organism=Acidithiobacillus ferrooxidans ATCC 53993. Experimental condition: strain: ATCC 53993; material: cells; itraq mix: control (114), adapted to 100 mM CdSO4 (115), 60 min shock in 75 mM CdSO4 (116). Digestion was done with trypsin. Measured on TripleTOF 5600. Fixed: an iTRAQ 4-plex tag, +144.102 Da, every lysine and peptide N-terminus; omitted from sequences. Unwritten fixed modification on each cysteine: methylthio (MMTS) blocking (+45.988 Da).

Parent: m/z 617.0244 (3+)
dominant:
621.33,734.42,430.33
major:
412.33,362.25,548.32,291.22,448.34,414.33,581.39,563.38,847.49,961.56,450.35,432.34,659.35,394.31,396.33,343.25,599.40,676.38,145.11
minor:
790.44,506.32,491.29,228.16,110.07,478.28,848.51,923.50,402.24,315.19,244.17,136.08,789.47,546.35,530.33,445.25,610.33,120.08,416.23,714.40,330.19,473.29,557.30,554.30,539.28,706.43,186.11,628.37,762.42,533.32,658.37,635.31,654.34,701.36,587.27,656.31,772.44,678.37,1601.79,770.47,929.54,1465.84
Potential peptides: {"VVYDLINVIQGEAK": "firm, 99%"}
Modified residues: only the fixed ones
Elemental formula: C79[13C]6H141N19[15N]2O24
Calculated mass: 1848.0600 Da
Precursor mass error: -4.7 ppm
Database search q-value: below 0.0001
Order taken from the database: Y3-D4
Assignments: {"y_1 +K": 291.22, "y_2 +A": 362.25, "y_3 +E": 491.29, "y_4 +G": 548.32, "y_5 +Q": 676.38, "y_6 +I": 789.47, "b_1 +V": 244.17, "b_2 +V": 343.25, "b_4 +YD": 621.33, "b_5 +L": 734.42, "b_6 +I": 847.49, "b_7 +N": 961.56, "y_3-H2O": 473.29, "y_5-H2O": 658.37, "y_5-NH3": 659.35, "y_6-NH3": 772.44, "a_5": 706.43, "Y immonium": 136.08}